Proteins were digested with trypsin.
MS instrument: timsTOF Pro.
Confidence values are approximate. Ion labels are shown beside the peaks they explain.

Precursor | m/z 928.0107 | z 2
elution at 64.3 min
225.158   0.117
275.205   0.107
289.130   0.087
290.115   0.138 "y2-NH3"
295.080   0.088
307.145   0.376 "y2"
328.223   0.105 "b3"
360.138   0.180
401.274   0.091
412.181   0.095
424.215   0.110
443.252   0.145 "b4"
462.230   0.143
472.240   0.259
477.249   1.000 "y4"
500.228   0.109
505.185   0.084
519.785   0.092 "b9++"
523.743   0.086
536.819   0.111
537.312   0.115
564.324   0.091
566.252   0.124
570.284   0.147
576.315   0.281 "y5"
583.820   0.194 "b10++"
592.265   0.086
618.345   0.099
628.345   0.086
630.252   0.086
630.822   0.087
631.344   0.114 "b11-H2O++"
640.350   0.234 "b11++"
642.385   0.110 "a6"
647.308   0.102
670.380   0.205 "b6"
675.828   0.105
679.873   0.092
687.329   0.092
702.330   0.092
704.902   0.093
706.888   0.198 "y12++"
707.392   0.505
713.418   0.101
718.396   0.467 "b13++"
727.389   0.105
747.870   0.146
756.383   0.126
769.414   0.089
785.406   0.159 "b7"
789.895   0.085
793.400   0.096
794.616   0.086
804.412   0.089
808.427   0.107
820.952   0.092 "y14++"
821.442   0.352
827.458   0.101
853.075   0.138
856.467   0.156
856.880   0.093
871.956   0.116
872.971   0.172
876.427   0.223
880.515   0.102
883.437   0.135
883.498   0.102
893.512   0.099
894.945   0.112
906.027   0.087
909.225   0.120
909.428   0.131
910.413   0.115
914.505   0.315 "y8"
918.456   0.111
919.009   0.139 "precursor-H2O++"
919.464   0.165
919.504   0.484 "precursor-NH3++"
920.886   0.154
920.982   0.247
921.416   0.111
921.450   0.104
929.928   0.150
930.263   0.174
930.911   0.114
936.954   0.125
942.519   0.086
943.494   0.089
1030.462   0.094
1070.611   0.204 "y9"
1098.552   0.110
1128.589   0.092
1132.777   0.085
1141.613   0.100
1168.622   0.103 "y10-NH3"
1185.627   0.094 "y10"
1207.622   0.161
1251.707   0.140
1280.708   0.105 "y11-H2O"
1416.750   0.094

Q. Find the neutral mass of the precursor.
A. Mass (neutral) 1854.007 Da, computed as (m/z − 1.00728) × 2.

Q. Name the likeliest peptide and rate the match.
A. LTLDNLDRPQLVGLC(+57.02)K (very strong, 99%)

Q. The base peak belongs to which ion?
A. The identity of the m/z 477.249 peak is y4: the last 4 residues (GLCK), charge 1+.

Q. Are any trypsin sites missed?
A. No missed sites.

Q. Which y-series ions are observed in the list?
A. y2, y4, y5, y8, y9, y10, y12 and y14.

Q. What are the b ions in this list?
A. b3, b4, b6, b7, b9, b10, b11 and b13.